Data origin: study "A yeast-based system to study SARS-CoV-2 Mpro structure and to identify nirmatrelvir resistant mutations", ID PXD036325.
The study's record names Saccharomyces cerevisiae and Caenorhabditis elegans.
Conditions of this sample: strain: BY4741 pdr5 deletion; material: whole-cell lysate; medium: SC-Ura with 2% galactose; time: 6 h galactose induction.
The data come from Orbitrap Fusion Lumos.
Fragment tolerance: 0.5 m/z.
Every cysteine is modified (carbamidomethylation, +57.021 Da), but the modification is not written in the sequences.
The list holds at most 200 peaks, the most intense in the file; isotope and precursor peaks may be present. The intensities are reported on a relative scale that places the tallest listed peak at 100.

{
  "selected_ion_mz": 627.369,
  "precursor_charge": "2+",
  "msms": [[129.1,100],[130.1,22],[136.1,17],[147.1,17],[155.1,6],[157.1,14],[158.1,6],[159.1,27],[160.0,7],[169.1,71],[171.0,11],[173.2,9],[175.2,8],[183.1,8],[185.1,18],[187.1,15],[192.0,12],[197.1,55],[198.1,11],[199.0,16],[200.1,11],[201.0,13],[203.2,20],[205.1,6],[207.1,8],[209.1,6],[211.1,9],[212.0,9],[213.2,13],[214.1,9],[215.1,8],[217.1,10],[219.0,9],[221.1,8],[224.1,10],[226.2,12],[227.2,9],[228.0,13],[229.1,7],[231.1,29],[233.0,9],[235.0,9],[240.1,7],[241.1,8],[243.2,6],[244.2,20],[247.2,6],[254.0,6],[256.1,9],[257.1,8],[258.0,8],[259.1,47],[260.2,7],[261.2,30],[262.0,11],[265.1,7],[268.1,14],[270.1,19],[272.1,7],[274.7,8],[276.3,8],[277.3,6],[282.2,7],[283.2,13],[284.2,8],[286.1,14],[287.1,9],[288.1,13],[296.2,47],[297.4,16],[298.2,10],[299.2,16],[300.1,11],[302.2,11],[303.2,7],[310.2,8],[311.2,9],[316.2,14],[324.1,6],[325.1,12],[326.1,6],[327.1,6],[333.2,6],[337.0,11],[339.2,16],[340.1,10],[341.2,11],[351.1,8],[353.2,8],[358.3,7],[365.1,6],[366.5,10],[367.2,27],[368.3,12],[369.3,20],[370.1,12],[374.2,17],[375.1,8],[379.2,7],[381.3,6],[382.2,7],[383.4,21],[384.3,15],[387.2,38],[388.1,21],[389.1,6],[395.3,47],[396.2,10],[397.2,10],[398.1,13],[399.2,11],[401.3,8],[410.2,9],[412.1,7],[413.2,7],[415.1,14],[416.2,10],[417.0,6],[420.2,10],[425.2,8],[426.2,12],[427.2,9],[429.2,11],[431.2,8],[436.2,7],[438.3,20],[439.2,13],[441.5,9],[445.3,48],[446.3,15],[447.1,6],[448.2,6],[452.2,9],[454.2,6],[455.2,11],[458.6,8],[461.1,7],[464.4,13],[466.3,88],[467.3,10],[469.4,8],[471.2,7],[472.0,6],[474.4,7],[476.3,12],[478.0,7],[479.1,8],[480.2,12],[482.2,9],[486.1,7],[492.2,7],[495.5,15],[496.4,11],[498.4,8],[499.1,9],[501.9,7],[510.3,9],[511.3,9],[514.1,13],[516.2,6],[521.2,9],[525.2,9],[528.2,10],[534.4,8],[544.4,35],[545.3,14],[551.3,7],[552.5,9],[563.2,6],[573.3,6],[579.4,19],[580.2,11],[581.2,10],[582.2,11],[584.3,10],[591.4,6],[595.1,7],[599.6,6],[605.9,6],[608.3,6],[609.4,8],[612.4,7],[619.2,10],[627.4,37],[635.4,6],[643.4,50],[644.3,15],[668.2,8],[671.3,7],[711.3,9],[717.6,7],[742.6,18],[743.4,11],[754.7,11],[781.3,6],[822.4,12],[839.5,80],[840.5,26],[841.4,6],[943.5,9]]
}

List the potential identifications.
  [-17.0265]-QFGVPVVVAINK (prob. 99%)

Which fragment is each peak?
129.1 → y_1-H2O
147.1 → y_1
231.1 → a_2
241.1 → b_2-H2O
243.2 → y_2-H2O
244.2 → y_2-NH3
259.1 → b_2
261.2 → y_2
288.1 → a_3
299.2 → b_3-NH3
316.2 → b_3
374.2 → y_3
387.2 → a_4
445.3 → y_4
446.3 → y_4 iso1
544.4 → y_5
545.3 → y_5 iso1
643.4 → y_6
644.3 → y_6 iso1
742.6 → y_7
743.4 → y_7 iso1
839.5 → y_8
840.5 → y_8 iso1